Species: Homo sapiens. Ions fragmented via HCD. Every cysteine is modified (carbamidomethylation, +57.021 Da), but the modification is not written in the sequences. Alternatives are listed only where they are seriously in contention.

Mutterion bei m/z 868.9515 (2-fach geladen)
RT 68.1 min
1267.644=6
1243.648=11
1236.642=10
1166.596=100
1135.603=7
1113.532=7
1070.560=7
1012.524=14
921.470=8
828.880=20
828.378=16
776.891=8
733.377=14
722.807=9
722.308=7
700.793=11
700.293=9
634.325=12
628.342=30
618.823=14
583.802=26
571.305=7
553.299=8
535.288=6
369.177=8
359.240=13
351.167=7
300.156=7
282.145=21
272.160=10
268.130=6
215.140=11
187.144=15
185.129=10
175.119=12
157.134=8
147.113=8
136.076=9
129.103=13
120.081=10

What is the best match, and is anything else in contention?
* AISPTTPGPTWPGDALR (confidence 0.99)

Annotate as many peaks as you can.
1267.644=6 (y12)
1243.648=11 (none)
1236.642=10 (none)
1166.596=100 (y11)
1135.603=7 (none)
1113.532=7 (none)
1070.560=7 (none)
1012.524=14 (y9)
921.470=8 (none)
828.880=20 (none)
828.378=16 (none)
776.891=8 (y15 2+)
733.377=14 (y14 2+)
722.807=9 (none)
722.308=7 (none)
700.793=11 (none)
700.293=9 (none)
634.325=12 (y12 2+)
628.342=30 (y6)
618.823=14 (none)
583.802=26 (y11 2+)
571.305=7 (b6)
553.299=8 (b6-H2O)
535.288=6 (none)
369.177=8 (none)
359.240=13 (y3)
351.167=7 (none)
300.156=7 (int PTT)
282.145=21 (int PTT-H2O)
272.160=10 (b3)
268.130=6 (none)
215.140=11 (none)
187.144=15 (none)
185.129=10 (b2)
175.119=12 (y1)
157.134=8 (a2)
147.113=8 (none)
136.076=9 (none)
129.103=13 (none)
120.081=10 (none)

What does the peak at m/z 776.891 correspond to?
The peak at m/z 776.891 comes from y15 2+, that is, the last 15 residues (SPTTPGPTWPGDALR), charge 2+.

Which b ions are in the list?
b2, b3 and b6.

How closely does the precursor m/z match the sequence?
The theoretical m/z is 868.9519, which gives an error of -0.5 ppm.